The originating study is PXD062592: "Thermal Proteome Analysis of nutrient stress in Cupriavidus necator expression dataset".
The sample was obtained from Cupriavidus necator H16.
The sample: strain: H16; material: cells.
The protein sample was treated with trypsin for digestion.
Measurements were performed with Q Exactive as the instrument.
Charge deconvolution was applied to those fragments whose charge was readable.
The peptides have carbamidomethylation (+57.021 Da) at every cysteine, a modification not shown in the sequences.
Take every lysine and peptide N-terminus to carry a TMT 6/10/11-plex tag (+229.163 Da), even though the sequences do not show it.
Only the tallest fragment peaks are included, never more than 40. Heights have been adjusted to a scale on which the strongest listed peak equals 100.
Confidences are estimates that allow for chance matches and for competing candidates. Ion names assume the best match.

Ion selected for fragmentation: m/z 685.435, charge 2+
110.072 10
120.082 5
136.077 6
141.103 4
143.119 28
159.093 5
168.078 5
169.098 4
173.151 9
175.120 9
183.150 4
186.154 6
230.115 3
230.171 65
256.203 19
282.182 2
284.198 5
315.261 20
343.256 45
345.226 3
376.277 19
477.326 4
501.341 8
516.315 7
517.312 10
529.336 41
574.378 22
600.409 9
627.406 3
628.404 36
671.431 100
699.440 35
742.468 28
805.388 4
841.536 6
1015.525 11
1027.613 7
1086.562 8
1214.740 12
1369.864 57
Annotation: 376.28 y1 | 477.33 y2 | 574.38 y3 | 671.43 y4 | 742.47 y5 | 841.54 y6 | 1027.61 y7 | 343.26 b1 | 529.34 b2 | 628.40 b3 | 699.44 b4 | 315.26 a1 | 501.34 a2 | 600.41 a3 | 1369.86 p | 141.10 internal AP-CO | 169.10 internal AP | 159.09 imm W | 230.17 intact tag
Proposed sequence: LWVAPPTK
Certainty: firm, 99%
Competing matches: -
PTMs: only the fixed ones
Chemical formula: C61[13C]8H110N12[15N]2O14
Calculated mass: 1368.8535 Da
Share of listed intensity explained: 75%
Bond coverage: 7 of 7
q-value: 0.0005
From protein: Aconitate hydratase B (acnB, Q0K3Q9)
Residues: 737-744
Taxon: Cupriavidus necator
Precursor neutral mass: 1368.855 Da
Stretches of unproven order: none